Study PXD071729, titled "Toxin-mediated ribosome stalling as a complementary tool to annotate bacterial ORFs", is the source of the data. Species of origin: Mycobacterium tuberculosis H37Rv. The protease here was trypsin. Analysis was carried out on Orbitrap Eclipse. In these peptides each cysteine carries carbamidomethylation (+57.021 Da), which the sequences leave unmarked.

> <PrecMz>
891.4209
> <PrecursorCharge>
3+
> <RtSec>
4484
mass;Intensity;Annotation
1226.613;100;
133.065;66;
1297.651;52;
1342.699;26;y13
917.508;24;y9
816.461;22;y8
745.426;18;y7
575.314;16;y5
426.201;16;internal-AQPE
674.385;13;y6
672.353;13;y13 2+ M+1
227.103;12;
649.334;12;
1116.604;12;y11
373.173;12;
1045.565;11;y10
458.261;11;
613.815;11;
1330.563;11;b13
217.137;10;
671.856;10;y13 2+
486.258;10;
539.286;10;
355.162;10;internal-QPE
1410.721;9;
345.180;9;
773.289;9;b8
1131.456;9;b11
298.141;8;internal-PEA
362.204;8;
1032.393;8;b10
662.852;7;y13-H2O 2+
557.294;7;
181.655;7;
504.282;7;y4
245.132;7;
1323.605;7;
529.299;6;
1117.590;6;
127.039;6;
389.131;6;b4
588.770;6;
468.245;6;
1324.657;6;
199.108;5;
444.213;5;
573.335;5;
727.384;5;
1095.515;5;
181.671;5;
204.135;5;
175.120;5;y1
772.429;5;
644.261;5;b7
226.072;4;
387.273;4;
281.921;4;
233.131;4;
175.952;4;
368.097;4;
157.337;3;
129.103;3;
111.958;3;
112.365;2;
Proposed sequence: ADDSPTGEMQVAQPEAQTAAVATVER (prob. 0.99)
Monoisotopic mass: 2671.2395 Da
Share of listed intensity explained: 36%
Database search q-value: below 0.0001
Protein match: Probable conserved transmembrane protein (Rv2536, P95017)
Protein positions: 168-193
Organism: Mycobacterium tuberculosis